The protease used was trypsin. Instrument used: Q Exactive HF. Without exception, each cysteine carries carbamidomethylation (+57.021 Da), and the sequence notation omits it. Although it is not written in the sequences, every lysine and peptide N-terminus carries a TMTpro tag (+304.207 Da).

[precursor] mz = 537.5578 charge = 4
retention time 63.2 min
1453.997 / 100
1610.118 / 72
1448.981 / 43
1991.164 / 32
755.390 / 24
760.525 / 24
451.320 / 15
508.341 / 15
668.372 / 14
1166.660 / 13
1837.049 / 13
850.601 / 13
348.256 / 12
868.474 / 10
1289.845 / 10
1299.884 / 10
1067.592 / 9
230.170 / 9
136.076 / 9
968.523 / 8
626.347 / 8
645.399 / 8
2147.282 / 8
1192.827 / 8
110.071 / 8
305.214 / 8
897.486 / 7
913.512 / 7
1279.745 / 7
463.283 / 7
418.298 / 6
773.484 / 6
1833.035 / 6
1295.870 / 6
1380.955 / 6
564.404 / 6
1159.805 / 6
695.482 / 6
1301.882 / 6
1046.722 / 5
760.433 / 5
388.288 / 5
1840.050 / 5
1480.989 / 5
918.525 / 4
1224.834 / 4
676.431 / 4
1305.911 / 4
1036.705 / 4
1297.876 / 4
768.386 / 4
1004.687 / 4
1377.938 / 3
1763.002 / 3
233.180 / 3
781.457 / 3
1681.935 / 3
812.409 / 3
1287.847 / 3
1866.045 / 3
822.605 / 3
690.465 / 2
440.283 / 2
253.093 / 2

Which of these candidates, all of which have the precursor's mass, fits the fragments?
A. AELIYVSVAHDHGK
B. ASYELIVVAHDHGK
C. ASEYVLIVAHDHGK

Option: B; peptide: ASYELIVVAHDHGK. The b and y ions that match come to 7 for A, 13 for B and 9 for C.

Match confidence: 99%
Peak assignments:
451.320,y1 +K
508.341,y2 +G
645.399,y3 +H
760.433,y4 +D
897.486,y5 +H
968.523,y6 +A
1067.592,y7 +V
1166.660,y8 +V
1279.745,y9 +I
463.283,b2 +AS
626.347,b3 +Y
755.390,b4 +E
868.474,b5 +L
348.256,a1
110.071,H immonium
136.076,Y immonium
305.214,cleaved tag